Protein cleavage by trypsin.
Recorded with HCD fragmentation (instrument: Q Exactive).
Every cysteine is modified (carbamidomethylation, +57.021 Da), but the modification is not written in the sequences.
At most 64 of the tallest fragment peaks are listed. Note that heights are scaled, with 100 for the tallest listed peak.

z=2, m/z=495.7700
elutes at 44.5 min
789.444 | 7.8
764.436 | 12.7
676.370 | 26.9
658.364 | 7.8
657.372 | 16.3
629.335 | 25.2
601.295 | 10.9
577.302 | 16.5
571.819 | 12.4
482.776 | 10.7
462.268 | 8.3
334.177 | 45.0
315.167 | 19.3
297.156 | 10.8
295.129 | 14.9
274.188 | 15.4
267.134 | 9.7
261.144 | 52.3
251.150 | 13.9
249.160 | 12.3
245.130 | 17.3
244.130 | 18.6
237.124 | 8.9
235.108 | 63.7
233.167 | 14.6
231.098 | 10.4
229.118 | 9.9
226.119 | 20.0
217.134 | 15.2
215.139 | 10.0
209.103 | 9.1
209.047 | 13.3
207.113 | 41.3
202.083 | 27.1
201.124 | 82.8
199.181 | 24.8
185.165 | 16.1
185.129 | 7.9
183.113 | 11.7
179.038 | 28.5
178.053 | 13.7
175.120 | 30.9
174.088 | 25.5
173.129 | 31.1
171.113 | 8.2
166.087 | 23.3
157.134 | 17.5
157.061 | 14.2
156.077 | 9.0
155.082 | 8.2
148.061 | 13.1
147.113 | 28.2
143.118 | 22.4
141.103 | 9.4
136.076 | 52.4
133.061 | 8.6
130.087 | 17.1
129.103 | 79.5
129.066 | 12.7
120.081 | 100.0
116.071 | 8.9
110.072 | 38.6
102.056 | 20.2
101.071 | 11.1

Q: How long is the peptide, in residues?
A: 9 amino acid residues.

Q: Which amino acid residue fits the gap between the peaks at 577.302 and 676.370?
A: Between the peaks lies a gap of 99.068, matching valine (V), for which the residue mass is 99.068.

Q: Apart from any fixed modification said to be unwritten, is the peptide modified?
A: None.

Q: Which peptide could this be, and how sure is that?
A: {"NSLVDKPFA": "99%"}

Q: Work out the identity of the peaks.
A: 120.081 -> Imm-F; 174.088 -> a2; 202.083 -> b2; 237.124 -> y2; 297.156 -> b3-H2O; 315.167 -> b3; 334.177 -> y3; 462.268 -> y4; 577.302 -> y5; 658.364 -> y6-H2O; 676.370 -> y6; 789.444 -> y7

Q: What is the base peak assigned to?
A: The peak at m/z 120.081 is assigned to Imm-F, which represents the immonium ion of phenylalanine.

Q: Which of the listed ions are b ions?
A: b2 and b3.